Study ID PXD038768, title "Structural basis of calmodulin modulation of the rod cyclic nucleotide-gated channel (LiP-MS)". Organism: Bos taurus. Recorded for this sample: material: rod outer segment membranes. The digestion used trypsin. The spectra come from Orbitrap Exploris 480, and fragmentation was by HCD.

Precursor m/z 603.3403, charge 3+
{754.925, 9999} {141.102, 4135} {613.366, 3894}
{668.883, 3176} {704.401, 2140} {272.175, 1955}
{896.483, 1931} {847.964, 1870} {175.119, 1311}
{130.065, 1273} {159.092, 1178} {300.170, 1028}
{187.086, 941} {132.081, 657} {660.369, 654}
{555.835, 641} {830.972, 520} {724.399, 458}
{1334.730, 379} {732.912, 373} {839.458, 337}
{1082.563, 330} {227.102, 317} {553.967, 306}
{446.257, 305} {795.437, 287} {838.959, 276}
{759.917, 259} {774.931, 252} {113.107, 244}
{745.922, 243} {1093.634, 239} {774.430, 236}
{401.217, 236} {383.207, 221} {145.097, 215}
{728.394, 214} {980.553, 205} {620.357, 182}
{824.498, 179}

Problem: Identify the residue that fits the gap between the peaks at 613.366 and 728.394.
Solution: Measured gap 115.028 versus residue mass 115.027: a match to aspartate (D).

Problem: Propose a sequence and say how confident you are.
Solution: LWTAPELLRDPVLER (confident)

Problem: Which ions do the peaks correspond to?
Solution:
- 754.93: y13++
- 613.37: y5
- 668.88: y11++
- 704.40: y12++
- 272.18: a2
- 847.96: y14++
- 175.12: y1
- 159.09: Imm-W
- 300.17: b2
- 660.37: y11-NH3++
- 555.84: y9++
- 724.40: internal-PELLRD
- 839.46: y14-NH3++
- 227.10: internal-PE
- 838.96: y14-H2O++
- 745.92: y13-H2O++
- 1093.63: y9-NH3
- 401.22: b3
- 383.21: b3-H2O
- 728.39: y6
- 980.55: y8-NH3
- 620.36: y10++

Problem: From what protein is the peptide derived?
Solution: Retinal guanylyl cyclase 1 (GUCY2D, P55203), residues 712 to 726.

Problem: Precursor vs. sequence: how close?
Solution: Calculated m/z: 603.3403; error: -0.1 ppm.